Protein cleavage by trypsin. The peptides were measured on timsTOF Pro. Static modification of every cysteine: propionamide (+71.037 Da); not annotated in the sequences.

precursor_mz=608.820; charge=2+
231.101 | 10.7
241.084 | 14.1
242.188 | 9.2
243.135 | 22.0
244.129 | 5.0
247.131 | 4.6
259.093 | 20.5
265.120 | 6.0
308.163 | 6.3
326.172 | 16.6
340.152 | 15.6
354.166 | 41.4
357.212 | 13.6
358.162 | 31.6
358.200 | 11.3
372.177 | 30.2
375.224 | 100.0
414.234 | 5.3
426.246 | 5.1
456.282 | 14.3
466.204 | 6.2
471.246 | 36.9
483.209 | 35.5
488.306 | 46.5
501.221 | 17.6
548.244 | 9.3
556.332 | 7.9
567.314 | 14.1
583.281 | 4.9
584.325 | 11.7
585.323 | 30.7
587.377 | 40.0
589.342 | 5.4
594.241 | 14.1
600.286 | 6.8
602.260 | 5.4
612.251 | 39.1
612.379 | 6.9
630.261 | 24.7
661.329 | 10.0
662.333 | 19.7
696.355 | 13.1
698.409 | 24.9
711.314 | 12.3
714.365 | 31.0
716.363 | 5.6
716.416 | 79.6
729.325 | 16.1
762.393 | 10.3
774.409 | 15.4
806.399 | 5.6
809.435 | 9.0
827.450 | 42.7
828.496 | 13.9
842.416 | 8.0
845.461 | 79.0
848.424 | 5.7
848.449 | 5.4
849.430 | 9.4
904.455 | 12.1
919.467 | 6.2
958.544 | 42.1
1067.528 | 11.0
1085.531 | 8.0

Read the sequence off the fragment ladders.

The precursor sits at m/z 608.820 with charge 2+, so the neutral mass is 1215.625 Da.

y series | from C-terminus | start H2O + H+ (19.018):
y2 247.131: +228.113 = a mass that would fit D + L/I, or E + V, or M + P
y3 375.224: +128.093 = K
y4 488.306: +113.082 = L/I
y5 587.377: +99.071 = V
y6 716.416: +129.039 = E
y7 845.461: +129.045 = E
y8 958.544: +113.083 = L/I
Step from the final y ion to the whole peptide (MH+): 258.09 = perhaps E + E

The b ions, taken from the N-terminus, build up from a proton (1.007):
b2 259.093: +258.086 = perhaps E + E
b3 372.177: +113.084 = L/I
b4 501.221: +129.044 = E
b5 630.261: +129.040 = E
b6 729.325: +99.064 = V
b7 842.416: +113.091 = L/I
b9 1085.531: +243.115 = a mass that would fit D + K, or G + W, or R + S
From the final b ion to the full peptide (MH+, water subtracted): 113.09 = L/I

Joining the ladders at b 1085.531 and y 247.131: 115.02 = D

Sequence with mass gaps: [gap 258.086]LEEVLKDL. I and L are not distinguished.

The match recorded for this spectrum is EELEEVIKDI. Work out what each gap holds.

EE accounts for the 258.086 gap (calc. 258.085).
The peptide's calculated mass is 1215.623 Da.

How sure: 0.99
Fragment matches: [(231.101, "a2"), (241.084, "b2-18"), (242.188, "internal IK"), (243.135, "internal EL"), (244.129, "internal KD"), (247.131, "y2"), (259.093, "b2"), (340.152, "internal EEV-18"), (354.166, "b3-18"), (357.212, "y3-18"), (358.162, "internal EEV"), (358.200, "y3-17"), (372.177, "b3"), (375.224, "y3"), (414.234, "y7-18^2+"), (456.282, "internal VIKD"), (471.246, "internal LEEV"), (483.209, "b4-18"), (488.306, "y4"), (501.221, "b4"), (587.377, "y5"), (612.251, "b5-18"), (630.261, "b5"), (698.409, "y6-18"), (711.314, "b6-18"), (716.416, "y6"), (729.325, "b6"), (827.450, "y7-18"), (842.416, "b7"), (845.461, "y7"), (958.544, "y8"), (1067.528, "b9-18"), (1085.531, "b9")]